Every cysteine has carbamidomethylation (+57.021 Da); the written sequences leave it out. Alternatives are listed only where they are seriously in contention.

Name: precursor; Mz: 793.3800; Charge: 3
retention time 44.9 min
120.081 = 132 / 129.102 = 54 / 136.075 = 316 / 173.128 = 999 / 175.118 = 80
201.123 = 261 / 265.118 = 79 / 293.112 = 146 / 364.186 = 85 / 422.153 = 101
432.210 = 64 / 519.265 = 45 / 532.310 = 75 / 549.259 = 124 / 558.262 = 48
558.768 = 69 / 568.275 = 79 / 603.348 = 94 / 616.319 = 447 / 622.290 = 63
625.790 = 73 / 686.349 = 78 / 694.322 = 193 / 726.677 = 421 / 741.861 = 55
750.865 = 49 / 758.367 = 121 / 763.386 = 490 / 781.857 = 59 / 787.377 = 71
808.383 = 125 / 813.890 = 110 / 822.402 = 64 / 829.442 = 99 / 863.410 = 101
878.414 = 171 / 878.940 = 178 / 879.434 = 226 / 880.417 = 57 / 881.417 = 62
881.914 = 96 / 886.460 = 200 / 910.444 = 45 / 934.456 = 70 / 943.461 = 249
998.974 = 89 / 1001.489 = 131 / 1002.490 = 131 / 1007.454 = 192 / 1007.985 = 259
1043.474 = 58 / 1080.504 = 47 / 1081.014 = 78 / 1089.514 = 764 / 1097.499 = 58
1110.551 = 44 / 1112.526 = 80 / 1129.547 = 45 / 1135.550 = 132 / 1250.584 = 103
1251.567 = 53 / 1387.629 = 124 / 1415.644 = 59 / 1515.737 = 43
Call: SIYEELQKHDKEDFPASWR [high]
Modifications: none; Chemical formula: C107H156N28O34; Calculated mass: 2377.1339 Da; Mass error: -6.6 ppm; Matched intensity: 81%; Bonds covered: 15 of 18; Source protein: Bis(5'-adenosyl)-triphosphatase (FHIT, P49789); Organism: Homo sapiens; Precursor neutral mass: 2377.118 Da
Explained peaks: 120.081 (immonium F), 136.075 (immonium Y), 173.128 (a2+), 175.118 (y1+), 201.123 (b2+), 265.118 (internal YE-CO), 293.112 (internal YE), 364.186 (b3+), 422.153 (internal YEE), 519.265 (y4+), 568.275 (y9++), 616.319 (y5+), 625.790 (y10++), 686.349 (b11++), 694.322 (y11++), 726.677 (y17+++), 741.861 (b12-H2O++), 750.865 (b12++), 758.367 (y12++), 763.386 (y6+), 787.377 (precursor-H2O+++), 808.383 (b13++), 813.890 (y13-NH3++), 822.402 (y13++), 863.410 (b7+), 878.414 (y7+), 878.940 (y14++), 879.434 (y14++ 13C), 881.914 (b14++), 934.456 (y15-H2O++), 943.461 (y15++), 998.974 (y16-H2O++), 1007.454 (y8+), 1007.985 (y16++), 1080.504 (y17-H2O++), 1081.014 (y17-NH3++), 1089.514 (y17++), 1110.551 (b9-H2O+), 1135.550 (y9+), 1250.584 (y10+), 1387.629 (y11+), 1515.737 (y12+)
Further peaks fit a co-eluting peptide: HFHGTSLTFSMQDGPEAGQTVK, 3+, precursor 792.37. Ions: 532.310 (y5+), 603.348 (y6+), 829.442 (y8+), 886.460 (y9+), 1001.489 (y10+), 1129.547 (y11+)

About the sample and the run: Species of origin: Homo sapiens. Ion dissociation was performed by HCD.